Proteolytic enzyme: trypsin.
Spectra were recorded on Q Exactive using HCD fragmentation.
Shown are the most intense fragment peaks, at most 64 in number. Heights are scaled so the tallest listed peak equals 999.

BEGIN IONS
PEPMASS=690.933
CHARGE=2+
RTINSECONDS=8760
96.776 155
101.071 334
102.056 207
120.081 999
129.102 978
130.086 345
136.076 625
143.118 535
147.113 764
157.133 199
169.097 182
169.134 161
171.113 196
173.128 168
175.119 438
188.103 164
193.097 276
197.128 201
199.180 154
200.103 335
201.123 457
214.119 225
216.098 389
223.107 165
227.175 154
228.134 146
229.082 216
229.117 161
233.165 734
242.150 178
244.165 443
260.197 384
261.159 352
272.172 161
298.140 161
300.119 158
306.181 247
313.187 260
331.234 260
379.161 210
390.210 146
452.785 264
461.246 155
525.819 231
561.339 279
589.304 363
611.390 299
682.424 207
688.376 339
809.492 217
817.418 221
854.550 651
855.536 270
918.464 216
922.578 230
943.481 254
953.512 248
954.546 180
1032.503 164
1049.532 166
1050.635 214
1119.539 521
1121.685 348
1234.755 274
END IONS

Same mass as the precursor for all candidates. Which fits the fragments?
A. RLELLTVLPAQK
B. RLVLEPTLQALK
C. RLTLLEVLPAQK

B = RLVLEPTLQALK.

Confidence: high
Labelled peaks: {"immonium Q": 101.071, "immonium E": 102.056, "y1-H2O": 129.102, "y1-NH3": 130.086, "y1": 147.113, "y2": 260.197, "internal-LQA": 313.187, "y3": 331.234, "b8-H2O 2+": 452.785, "b9 2+": 525.819, "b10 2+": 561.339, "b5": 611.390, "precursor-NH3 2+": 682.424, "b7": 809.492, "b8": 922.578, "b9": 1050.635, "b10": 1121.685, "b11": 1234.755}
Probable second peptide in the scan: FLSNTEVQAASGR/2 at m/z 690.35, with y1 175.119, b2 261.159, y4 390.210, y5 461.246, y6 589.304, y7 688.376, y8 817.418, y9 918.464, y10 1032.503, y11 1119.539